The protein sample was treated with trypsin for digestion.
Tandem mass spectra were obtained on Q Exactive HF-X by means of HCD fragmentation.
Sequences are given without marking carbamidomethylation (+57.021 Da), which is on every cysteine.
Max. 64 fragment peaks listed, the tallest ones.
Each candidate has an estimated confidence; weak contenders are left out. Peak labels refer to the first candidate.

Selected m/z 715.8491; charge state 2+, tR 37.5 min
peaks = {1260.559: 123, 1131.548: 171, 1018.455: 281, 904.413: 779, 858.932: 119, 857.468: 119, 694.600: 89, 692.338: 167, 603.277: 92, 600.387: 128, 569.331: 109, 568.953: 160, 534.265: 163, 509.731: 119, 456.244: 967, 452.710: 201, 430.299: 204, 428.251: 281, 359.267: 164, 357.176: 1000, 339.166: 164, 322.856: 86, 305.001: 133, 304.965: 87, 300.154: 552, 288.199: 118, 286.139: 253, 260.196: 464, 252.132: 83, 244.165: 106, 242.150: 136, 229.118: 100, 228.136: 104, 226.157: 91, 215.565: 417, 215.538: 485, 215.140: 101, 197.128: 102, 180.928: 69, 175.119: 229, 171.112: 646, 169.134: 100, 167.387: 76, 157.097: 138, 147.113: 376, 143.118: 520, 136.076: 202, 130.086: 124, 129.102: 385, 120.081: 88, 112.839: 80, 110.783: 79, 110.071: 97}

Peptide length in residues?
The peptide is 13 residues long.

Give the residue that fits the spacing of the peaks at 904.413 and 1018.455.
Measured gap 114.042 versus residue mass 114.043: a match to asparagine (N).

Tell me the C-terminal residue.
Lysine, i.e. K.

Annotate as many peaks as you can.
{"y1": 147.113, "y4": 534.265, "y6": 692.338, "y8": 904.413, "y8++": 452.710, "y9": 1018.455, "y9++": 509.731, "y10": 1131.548, "b2": 171.112, "b3": 300.154, "y1-H2O": 129.102, "y1-NH3": 130.086, "a2": 143.118, "ELN-H2O internal": 339.166, "ELN internal": 357.176, "VELN internal": 456.244, "immonium H": 110.071, "immonium Y": 136.076}

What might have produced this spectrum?
AVELNPDSAHSYK
Certainty: high, 99%

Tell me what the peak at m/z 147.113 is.
m/z 147.113 is y1: the last residue (K), charge 1+.

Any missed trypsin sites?
None present.